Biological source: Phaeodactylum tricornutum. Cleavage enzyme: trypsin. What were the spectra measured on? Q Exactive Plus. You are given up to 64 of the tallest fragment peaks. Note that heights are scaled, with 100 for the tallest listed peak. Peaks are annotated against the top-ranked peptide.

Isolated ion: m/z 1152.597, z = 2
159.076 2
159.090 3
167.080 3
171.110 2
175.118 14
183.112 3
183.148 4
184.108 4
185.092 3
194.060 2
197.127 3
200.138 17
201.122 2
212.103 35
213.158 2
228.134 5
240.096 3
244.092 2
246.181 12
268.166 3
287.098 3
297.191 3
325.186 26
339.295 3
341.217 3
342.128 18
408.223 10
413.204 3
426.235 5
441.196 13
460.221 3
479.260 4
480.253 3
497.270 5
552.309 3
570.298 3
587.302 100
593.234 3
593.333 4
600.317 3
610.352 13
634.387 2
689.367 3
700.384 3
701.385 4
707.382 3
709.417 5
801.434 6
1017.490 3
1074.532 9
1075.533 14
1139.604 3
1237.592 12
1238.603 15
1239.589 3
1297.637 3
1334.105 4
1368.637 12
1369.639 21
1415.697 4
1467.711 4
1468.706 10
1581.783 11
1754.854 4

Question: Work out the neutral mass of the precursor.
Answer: The expression (m/z − 1.00728) × 2 evaluates to 2303.179 Da.

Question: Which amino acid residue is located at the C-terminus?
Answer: Lysine (K)

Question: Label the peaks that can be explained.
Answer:
m/z 246.181: y2 +VK
m/z 587.302: y5 +PED
m/z 700.384: y6 +I
m/z 801.434: y7 +T
m/z 1074.532: y10 +GTD
m/z 1237.592: y11 +Y
m/z 1368.637: y12 +M
m/z 1467.711: y13 +V
m/z 228.134: b2 +NL
m/z 325.186: b3 +P
m/z 552.309: b5 +NL
m/z 200.138: a2
m/z 297.191: a3
m/z 159.076: int GT
m/z 184.108: int PN-CO
m/z 212.103: int PN
m/z 213.158: int LV
m/z 342.128: int PED
m/z 426.235: int PNLT
m/z 441.196: int PEDV
m/z 497.270: int PNLTA
m/z 610.352: int PNLTAL
m/z 1238.603: y11 isotope

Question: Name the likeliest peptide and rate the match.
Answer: NLPNLTALVMYGTDTIPEDVK (confidence 99%)

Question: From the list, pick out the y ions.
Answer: y2, y5, y6, y7, y10, y11, y12 and y13.

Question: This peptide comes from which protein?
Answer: AMP-dependent synthetase/ligase domain-containing protein (PTTT1_LOCUS37879, A0A8J9T1U7), residues 104 to 124.